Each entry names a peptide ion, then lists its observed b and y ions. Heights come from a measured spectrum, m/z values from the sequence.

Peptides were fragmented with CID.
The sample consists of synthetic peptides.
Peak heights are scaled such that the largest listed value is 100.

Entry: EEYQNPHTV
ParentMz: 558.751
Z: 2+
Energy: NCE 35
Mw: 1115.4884
# m/z (Th)	Rel. Int.	Annotation
453.25	100.0	y4
567.29	83.9	y5
356.19	46.2	y3
550.21	37.6	b4
429.71	33.3	y7++
695.35	18.3	y6
858.41	17.2	y7
422.16	8.6	b3
664.26	8.6	b5
259.09	6.5	b2
348.18	4.3	y6++
500.21	3.2	b8++
219.13	2.1	y2

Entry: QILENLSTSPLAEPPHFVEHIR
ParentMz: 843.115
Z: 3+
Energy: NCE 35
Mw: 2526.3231
# m/z (Th)	Rel. Int.	Annotation
908.97	100.0	y16++
566.31	87.0	y9++
1143.60	58.0	y20++
814.93	45.0	y14++
771.41	44.0	y13++
1022.53	44.0	y18++
1087.06	32.0	y19++
965.51	31.0	y17++
865.45	29.0	y15++
1131.61	24.0	y9
800.44	12.0	y6
469.25	11.0	y7++
711.40	9.0	b6
666.35	8.0	y11++
1034.55	7.0	y8
425.26	6.0	y3
798.44	6.0	b7
517.78	5.0	y8++
630.83	5.0	y10++
653.37	5.0	y5
554.30	4.0	y4
864.45	4.0	b16++
899.48	4.0	b8
355.23	3.0	b3
484.28	3.0	b4
598.32	3.0	b5
722.89	3.0	y12++
937.50	3.0	y7
986.52	3.0	b9
1260.65	3.0	y10
1396.73	3.0	b13
242.15	2.0	b2
987.52	2.0	b18++
1120.57	2.0	b20++
1177.11	2.0	b21++
1200.14	2.0	y21++
1267.69	2.0	b12
1052.04	1.0	b19++
1196.65	1.0	b11

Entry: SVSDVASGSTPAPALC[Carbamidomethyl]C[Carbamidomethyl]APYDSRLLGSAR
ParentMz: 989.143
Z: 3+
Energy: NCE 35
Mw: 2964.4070
# m/z (Th)	Rel. Int.	Annotation
1038.01	100.0	y19++
1239.60	47.0	y24++
1160.56	45.0	y22++
1204.08	43.0	y23++
1088.54	28.0	y20++
953.97	27.0	y17++
1132.05	17.0	y21++
1232.07	15.0	b24++
891.41	9.0	b10
617.83	7.0	y11++
869.92	7.0	y15++
1288.61	7.0	b25++
859.51	6.0	y8
1390.16	6.0	y27++
813.38	5.0	y14++
733.36	4.0	y13++
772.48	4.0	y7
790.36	4.0	b9
488.24	3.0	b5
559.27	3.0	b6
646.30	3.0	b7
653.35	3.0	y12++
703.33	3.0	b8
1059.50	3.0	b12
389.17	2.0	b4
430.26	2.0	y8++
905.44	2.0	y16++
974.54	2.0	y9
1234.65	2.0	y11
1175.53	1.0	b23++
1346.64	1.0	y26++
1396.15	1.0	b28++

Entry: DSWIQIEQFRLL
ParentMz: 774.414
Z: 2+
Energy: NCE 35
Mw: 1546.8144
# m/z (Th)	Rel. Int.	Annotation
708.87	100.0	b11++
652.33	50.8	b10++
743.37	24.6	b6
1046.60	24.6	y8
1303.64	24.6	b10
805.46	21.3	y6
548.36	16.4	y4
676.41	16.4	y5
401.29	14.8	y3
918.54	14.8	y7
1147.54	14.8	b9
716.90	11.5	y11++
502.23	9.8	b4
673.39	9.8	y10++
872.41	9.8	b7
1000.47	9.8	b8
389.15	8.2	b3
630.29	8.2	b5
245.19	6.6	y2
1159.68	6.6	y9
580.35	3.3	y9++
523.80	1.6	y8++